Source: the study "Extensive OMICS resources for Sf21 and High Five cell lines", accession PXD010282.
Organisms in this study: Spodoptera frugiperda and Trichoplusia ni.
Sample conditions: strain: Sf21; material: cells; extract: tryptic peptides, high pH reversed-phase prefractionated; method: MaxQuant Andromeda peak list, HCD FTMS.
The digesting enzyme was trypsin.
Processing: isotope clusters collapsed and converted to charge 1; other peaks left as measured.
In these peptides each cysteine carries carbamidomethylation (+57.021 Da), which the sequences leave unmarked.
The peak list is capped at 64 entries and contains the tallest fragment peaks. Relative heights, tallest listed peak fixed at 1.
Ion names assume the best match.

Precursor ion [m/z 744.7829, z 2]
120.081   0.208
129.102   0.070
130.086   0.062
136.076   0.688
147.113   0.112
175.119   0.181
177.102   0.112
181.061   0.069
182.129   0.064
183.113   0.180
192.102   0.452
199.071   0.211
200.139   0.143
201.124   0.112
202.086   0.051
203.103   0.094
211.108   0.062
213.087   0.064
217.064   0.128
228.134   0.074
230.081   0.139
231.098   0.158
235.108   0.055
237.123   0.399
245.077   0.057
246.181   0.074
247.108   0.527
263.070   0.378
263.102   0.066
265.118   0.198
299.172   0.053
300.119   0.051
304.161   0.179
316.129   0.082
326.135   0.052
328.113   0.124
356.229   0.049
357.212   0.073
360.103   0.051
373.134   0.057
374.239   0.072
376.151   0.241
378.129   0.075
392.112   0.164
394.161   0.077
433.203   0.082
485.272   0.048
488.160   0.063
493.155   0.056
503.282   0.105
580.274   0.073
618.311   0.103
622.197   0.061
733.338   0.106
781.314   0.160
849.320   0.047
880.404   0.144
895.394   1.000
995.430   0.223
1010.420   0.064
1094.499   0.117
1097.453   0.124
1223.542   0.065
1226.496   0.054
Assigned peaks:
895.394	y6
263.070	b2
199.071	b2-64
120.081	imm(F)
175.119	y1
304.161	y2
392.112	b3
781.314	y5-17
1097.453	y8
328.113	b3-64
433.203	y3
580.274	y4
1010.420	y7
1226.496	y9
300.119	internal SDP
What it could be: {"M[+15.9949]DESDPW[+31.9898]FEER": "fairly high"}
Modified residues: oxidation on M1 and dioxidation on W7
Precursor mass error: +0.1 ppm
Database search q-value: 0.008